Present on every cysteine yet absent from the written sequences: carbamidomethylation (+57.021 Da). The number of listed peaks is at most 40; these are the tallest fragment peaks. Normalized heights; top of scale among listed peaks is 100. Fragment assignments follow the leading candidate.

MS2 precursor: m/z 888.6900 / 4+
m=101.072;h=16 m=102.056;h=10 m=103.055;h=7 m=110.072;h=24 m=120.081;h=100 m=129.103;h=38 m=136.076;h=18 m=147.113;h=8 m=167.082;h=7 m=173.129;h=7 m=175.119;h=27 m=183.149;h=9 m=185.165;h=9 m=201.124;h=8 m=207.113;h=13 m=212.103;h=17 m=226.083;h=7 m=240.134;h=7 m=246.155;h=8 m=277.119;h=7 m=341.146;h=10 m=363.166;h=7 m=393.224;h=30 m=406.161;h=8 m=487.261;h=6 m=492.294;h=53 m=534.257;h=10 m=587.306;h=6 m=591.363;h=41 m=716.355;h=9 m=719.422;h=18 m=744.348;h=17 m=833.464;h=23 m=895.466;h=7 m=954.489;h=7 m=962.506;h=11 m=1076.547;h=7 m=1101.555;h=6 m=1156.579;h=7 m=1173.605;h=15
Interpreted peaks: y1 175.119, y2 246.155, y3 393.224, y4 492.294, y5 591.363, y6 719.422, y7 833.464, y8 962.506, y9 1076.547, y10 1173.605, y10++ 587.306, b3 363.166, b6 744.348, b8 954.489, b9 1101.555, y10-NH3 1156.579, y12-H2O++ 716.355, a2 207.113, int(PN) 212.103, int(FE) 277.119, int(PNE) 341.146, int(FEE) 406.161, int(KEEF) 534.257, imm. Q 101.072, imm. E 102.056, imm. H 110.072, imm. F 120.081
Call: FSQMLHPIFEEASDVIKEEFPNENQVVFAR with an M+1 precursor, 90%
Mods: none; Chemical formula: C161H240N40O49S; Theoretical neutral mass: 3549.7239 Da; Backbone bonds with an ion: 14 of 29; Protein: Endoplasmic reticulum resident protein 44 (ERP44, Q9BS26); Residues the ladder does not order: F1-Q3, M4-H6, P7-I8, E10-F20

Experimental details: The biological material was derived from Homo sapiens. The sample: material: primary fibroblasts; treatment: interleukin 1-beta; extract: cytoplasmic fraction; method: Q Exactive, data-dependent, label-free. Peptides were generated by digestion with trypsin. Ions fragmented via HCD.